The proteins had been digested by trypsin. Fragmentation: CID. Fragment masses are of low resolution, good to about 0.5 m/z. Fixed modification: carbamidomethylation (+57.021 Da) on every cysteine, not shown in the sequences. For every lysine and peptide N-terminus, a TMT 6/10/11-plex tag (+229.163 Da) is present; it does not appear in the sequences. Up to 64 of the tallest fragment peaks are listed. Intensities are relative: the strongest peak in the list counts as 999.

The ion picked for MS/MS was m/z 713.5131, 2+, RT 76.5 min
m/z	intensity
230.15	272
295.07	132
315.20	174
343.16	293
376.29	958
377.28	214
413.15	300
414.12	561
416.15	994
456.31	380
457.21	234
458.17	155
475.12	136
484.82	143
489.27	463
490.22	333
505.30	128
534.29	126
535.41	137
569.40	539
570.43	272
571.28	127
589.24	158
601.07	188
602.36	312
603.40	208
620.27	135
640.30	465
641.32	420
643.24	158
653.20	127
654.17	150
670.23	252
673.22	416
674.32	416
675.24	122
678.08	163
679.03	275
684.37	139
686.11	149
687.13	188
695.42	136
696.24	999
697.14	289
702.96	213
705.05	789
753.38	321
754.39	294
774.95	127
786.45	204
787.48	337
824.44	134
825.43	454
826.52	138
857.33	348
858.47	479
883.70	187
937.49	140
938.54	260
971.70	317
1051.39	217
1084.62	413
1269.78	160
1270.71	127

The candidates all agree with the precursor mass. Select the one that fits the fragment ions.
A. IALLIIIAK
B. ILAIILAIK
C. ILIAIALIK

ILIAIALIK, option C.

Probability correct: 99%
What each peak is: 315.20 a1, 343.16 b1, 376.29 y1, 377.28 y1 isotope, 456.31 b2, 489.27 y2, 569.40 b3, 570.43 b3 isotope, 602.36 y3, 640.30 b4, 673.22 y4, 753.38 b5, 786.45 y5, 824.44 b6, 857.33 y6, 937.49 b7